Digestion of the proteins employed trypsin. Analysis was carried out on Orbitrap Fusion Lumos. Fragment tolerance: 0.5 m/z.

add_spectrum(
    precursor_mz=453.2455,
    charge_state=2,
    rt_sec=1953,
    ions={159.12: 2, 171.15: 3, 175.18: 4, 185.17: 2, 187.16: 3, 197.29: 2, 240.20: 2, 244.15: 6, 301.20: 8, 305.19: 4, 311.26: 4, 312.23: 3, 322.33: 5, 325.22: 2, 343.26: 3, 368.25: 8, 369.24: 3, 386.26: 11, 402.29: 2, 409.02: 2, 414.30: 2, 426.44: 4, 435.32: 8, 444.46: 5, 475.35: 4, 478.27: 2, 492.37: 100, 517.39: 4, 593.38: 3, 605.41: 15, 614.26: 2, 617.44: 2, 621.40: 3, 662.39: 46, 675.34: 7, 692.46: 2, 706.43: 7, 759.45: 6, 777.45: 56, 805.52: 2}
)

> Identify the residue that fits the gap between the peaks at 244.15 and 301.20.
Here the gap is 57.05, a match for glycine (G) with its residue mass of 57.02.

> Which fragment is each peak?
y1+	175.18
b3+	244.15
b4+	301.20
y2-NH3+	305.19
y2+	322.33
a5+	386.26
b5+	414.30
y3+	435.32
y4-NH3+	475.35
y4+	492.37
y5+	605.41
y6+	662.39
y7-H2O+	759.45
y7+	777.45

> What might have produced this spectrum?
1. GADGIGLFR	secure, 99%

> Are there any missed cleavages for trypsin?
Missed cleavages: none.

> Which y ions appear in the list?
y1, y2, y3, y4, y5, y6 and y7.

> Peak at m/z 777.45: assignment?
m/z 777.45 is y7+: the last 7 residues (DGIGLFR), charge 1+.

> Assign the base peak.
That peak, m/z 492.37, is y4+: the last 4 residues (GLFR), charge 1+.